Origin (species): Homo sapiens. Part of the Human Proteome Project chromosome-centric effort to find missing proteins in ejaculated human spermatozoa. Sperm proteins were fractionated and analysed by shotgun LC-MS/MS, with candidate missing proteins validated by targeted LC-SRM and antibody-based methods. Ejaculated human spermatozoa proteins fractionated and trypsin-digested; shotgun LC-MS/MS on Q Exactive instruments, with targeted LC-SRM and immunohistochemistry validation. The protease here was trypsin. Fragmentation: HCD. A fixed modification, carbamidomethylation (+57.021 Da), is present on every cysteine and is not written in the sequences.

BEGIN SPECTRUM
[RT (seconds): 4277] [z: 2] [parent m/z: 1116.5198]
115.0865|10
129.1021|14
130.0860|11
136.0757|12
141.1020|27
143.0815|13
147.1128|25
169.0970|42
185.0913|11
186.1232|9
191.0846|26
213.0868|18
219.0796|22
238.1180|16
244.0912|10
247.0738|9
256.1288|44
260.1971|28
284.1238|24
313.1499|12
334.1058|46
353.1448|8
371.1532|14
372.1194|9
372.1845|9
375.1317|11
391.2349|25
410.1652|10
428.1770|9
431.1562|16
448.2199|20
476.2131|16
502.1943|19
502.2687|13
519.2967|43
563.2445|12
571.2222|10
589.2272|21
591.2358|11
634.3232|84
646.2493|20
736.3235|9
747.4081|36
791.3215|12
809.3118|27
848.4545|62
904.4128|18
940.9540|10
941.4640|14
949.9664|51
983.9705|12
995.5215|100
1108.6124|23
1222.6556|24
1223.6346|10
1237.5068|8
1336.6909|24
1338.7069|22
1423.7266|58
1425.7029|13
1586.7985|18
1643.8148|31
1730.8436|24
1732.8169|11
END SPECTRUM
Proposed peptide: SMDPASGYSNNIFTIDQMLK [confident, 99%]
Modifications: none | Monoisotopic mass: 2231.0239 Da | Precursor mass error: +0.5 ppm | Species: Homo sapiens
Labelled peaks:
129.10  y1-18
130.09  y1-17
136.08  imm Y
141.10  internal PA-28
147.11  y1
169.10  internal PA
185.09  internal DP-28
191.08  a2
213.09  internal DP
219.08  b2
238.12  internal PAS-18
244.09  internal DQ
247.07  internal MD
256.13  internal PAS
260.20  y2
284.12  internal DPA
313.15  internal PASG
334.11  b3
371.15  internal DPAS
375.13  internal DQM
391.23  y3
431.16  b4
476.21  internal PASGY
502.19  b5
502.27  y4-17
519.30  y4
563.24  internal PASGYS
571.22  b6-18
589.23  b6
634.32  y5
646.25  b7
747.41  y6
809.31  b8
848.45  y7
940.95  y17-18^2
941.46  y17-17^2
949.97  y17^2
995.52  y8
1108.61  y9
1222.66  y10
1237.51  b12
1336.69  y11
1423.73  y12
1586.80  y13
1643.81  y14
1730.84  y15